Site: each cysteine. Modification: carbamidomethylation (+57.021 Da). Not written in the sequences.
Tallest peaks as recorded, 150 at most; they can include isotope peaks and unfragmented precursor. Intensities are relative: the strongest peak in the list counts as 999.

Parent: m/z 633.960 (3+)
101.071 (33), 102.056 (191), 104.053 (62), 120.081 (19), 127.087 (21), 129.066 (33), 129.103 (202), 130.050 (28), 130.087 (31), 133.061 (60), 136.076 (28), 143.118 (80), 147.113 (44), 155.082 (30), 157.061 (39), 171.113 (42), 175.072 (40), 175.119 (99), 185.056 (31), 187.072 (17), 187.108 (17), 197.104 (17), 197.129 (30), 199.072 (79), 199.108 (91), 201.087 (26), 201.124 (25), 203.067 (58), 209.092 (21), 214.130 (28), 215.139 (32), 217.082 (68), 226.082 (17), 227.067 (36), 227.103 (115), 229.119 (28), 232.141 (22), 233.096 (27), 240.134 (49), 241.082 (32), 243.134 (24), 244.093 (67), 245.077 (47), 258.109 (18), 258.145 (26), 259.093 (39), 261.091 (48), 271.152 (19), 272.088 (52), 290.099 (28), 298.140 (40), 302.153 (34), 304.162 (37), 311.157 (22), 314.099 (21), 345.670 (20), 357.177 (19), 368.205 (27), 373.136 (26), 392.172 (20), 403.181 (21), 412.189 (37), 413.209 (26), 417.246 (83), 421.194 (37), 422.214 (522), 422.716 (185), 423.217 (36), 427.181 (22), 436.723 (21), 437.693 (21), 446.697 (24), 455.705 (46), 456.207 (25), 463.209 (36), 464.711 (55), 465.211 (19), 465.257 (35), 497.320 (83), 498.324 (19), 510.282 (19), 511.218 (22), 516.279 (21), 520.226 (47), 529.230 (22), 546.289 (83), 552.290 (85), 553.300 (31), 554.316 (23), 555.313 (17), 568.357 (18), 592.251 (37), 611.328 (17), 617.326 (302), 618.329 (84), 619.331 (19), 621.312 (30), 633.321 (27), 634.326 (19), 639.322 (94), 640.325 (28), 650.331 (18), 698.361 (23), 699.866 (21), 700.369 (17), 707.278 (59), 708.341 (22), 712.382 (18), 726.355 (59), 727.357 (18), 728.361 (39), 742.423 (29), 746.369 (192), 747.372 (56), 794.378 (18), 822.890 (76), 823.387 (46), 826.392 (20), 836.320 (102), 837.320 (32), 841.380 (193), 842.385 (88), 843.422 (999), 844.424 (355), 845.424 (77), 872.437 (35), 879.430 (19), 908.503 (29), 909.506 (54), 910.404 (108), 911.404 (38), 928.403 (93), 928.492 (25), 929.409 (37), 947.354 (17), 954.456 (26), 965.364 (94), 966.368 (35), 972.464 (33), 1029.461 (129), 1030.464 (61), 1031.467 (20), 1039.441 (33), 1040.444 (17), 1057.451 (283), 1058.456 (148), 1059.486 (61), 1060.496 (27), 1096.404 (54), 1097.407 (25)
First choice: GRGPPSSSDSEPEAELER
P(correct): 99%
PTMs: none | Monoisotopic mass: 1898.8606 Da | Bond coverage: 16 of 17 | Protein: Hepatoma-derived growth factor-related protein 2 (HDGFL2, Q7Z4V5) | Position in protein: 390-407 | Taxon: Homo sapiens | Precursor neutral mass: 1898.858 Da
Peaks accounted for: 175.119 -> y1 | 304.162 -> y2 | 417.246 -> y3 | 546.289 -> y4 | 617.326 -> y5 | 746.369 -> y6 | 843.422 -> y7 | 422.214 -> y7^2+ | 972.464 -> y8 | 214.130 -> b2 | 271.152 -> b3 | 368.205 -> b4 | 465.257 -> b5 | 552.290 -> b6 | 639.322 -> b7 | 726.355 -> b8 | 841.380 -> b9 | 421.194 -> b9^2+ | 464.711 -> b10^2+ | 1057.451 -> b11 | 529.230 -> b11^2+ | 728.361 -> y6-18 | 826.392 -> y7-17 | 413.209 -> y7-18^2+ | 954.456 -> y8-18 | 197.104 -> b2-17 | 621.312 -> b7-18 | 311.157 -> b7-18^2+ | 708.341 -> b8-18 | 412.189 -> b9-18^2+ | 910.404 -> b10-18 | 455.705 -> b10-18^2+ | 1039.441 -> b11-18 | 520.226 -> b11-18^2+ | 611.328 -> a7 | 698.361 -> a8 | 1029.461 -> a11 | 127.087 -> int GP-28 | 155.082 -> int GP | 157.061 -> int SS-18 | 175.072 -> int SS | 185.056 -> int SD-18 | 199.072 -> int SE-18 | 199.108 -> int EP-28 | 201.087 -> int EA | 203.067 -> int SD | 209.092 -> int EP-18 | 215.139 -> int EL-28 | 217.082 -> int SE | 227.103 -> int EP | 243.134 -> int EL | 272.088 -> int SSD-18 | 290.099 -> int SSD | 298.140 -> int PEA | 427.181 -> int EPEA | 456.207 -> int PPSSS | 102.056 -> immonium E | 422.716 -> y7^2+ isotope | 423.217 -> y7^2+ 2nd isotope | 465.211 -> b10^2+ isotope | 618.329 -> y5 isotope | 619.331 -> y5 2nd isotope | 640.325 -> b7 isotope | 727.357 -> b8 isotope | 747.372 -> y6 isotope | 842.385 -> b9 isotope | 844.424 -> y7 isotope | 845.424 -> y7 2nd isotope | 911.404 -> b10-18 isotope | 1030.464 -> a11 isotope | 1031.467 -> a11 2nd isotope | 1040.444 -> b11-18 isotope | 1058.456 -> b11 isotope

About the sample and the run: The sample is from Homo sapiens. The sample: material: bladder tissue; method: LC-MS/MS, Q Exactive HF. Proteolytic enzyme: trypsin. The fragments were produced by HCD.